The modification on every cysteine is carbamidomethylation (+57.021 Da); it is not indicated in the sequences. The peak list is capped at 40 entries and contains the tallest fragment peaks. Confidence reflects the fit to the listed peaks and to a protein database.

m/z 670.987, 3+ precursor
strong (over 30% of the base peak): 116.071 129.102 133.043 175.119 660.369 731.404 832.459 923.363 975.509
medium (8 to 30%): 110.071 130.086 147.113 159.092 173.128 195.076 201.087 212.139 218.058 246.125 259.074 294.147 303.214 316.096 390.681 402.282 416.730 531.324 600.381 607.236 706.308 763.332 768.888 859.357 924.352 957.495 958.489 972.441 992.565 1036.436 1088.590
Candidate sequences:
1. KM[Oxidation]EDSVGCLE[Methyl]TAEEVKR: 90%
Modified residues: oxidation on M2 and methylation on E10
Theoretical neutral mass: 2009.9398 Da
Intensity explained: 63%
Cleavages seen: 12 of 16
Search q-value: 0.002
Source protein: Myosin-9 (MYH9, P35579)
Protein positions: 1372-1388
Neutral mass: 2009.939 Da
Order not shown by the fragments: K1-S5
Labelled peaks: 175.119 = y1 +R; 303.214 = y2 +K; 402.282 = y3 +V; 531.324 = y4 +E; 660.369 = y5 +E; 731.404 = y6 +A; 832.459 = y7 +T; 416.730 = y7++; 975.509 = y8 +E[Methyl]; 1088.590 = y9 +L; 607.236 = b5; 706.308 = b6 +V; 763.332 = b7 +G; 923.363 = b8 +C; 1036.436 = b9 +L; 957.495 = y8-H2O; 958.489 = y8-NH3; 212.139 = b2-CH4SO; 859.357 = b8-CH4SO; 972.441 = b9-CH4SO; 201.087 = int. AE; 218.058 = int. GC; 133.043 = immonium C(cam)

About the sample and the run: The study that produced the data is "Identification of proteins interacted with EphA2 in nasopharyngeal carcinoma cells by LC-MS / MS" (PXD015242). In terms of species, the sample is from Homo sapiens. Recorded for this sample: strain: 5-8F nasopharyngeal carcinoma cell line; material: cell lysate; health: nasopharyngeal carcinoma; extract: anti-EphA2 co-immunoprecipitate, SDS-PAGE in-gel tryptic digest. The protease here was trypsin. Instrument: Q Exactive; fragmentation: HCD.